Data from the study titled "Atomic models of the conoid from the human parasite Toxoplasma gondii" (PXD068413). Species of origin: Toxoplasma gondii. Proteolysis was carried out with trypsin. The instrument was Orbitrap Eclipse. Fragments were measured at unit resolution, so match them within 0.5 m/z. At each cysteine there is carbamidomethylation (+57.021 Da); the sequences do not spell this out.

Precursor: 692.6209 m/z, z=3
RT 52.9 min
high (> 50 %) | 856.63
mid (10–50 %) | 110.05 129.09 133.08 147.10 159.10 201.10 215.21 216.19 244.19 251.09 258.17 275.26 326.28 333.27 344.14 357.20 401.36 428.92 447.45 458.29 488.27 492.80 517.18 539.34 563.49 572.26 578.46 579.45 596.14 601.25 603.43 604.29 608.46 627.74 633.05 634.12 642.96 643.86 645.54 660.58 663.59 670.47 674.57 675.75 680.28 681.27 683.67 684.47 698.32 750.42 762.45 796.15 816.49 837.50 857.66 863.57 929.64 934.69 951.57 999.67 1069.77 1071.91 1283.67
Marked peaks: 147.10: y1 +K, 275.26: y2 +Q, 488.27: y4 +NV, 603.43: y5 +D, 750.42: y6 +F, 837.50: y7 +S, 951.57: y8 +N, 1283.67: y11 +CGD, 159.10: b2 +GT, 680.28: b6, 563.49: b10^2, 258.17: y2-NH3, 357.20: y3-NH3
Leading candidate: GTM[Oxidation]DCVLCGDNSFDNVQK (prob. 99%)
Elemental formula: C82H130N24O33S3; Calculated monoisotopic mass: 2074.8394 Da; Explained intensity: 18%; Bonds covered: 10 of 17; Protein: Methyltransferase, putative (TGME49_310070, A0A125YVY6); Protein positions: 115-132; Species: Toxoplasma gondii; Precursor neutral mass: 2074.841 Da; Order taken from the database: G1-T2, M3-V6, C8-D10, N15-V16